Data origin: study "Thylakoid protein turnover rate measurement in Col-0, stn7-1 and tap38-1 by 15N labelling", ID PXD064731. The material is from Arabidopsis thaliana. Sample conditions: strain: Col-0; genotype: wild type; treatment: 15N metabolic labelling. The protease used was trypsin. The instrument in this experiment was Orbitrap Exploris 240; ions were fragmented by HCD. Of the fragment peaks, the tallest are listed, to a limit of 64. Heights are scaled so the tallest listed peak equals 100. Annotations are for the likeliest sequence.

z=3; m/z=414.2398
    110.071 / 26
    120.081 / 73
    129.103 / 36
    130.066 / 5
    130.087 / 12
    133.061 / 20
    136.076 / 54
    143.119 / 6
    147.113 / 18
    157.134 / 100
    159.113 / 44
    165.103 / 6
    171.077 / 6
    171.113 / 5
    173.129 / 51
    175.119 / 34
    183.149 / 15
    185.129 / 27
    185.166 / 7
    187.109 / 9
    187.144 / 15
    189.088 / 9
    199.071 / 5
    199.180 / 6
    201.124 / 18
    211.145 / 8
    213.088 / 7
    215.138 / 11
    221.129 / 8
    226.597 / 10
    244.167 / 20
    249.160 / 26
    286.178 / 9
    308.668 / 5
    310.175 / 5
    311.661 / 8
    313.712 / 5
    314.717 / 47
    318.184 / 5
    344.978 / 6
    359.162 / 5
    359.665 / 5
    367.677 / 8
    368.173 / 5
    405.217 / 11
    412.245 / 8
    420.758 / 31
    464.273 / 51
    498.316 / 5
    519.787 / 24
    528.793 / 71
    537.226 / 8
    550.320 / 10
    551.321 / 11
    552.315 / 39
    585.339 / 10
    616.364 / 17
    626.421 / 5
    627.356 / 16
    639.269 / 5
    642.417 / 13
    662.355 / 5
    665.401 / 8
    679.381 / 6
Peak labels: 175.119 y1 +R, 314.717 y5 2+, 420.758 y7 2+ +PD, 464.273 y8 2+ +S, 528.793 y9 2+ +E, 585.339 y10 2+ +L, 185.129 b2 +AL, 498.316 y4-NH3, 412.245 y7-NH3 2+, 519.787 y9-H2O 2+, 157.134 a2, 286.178 a3
Candidate peptides:
1. ALESPDIALRR (confidence 0.99)
Modifications: none | Precursor mass error: +3.2 ppm | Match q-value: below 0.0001 | Neutral mass: 1239.698 Da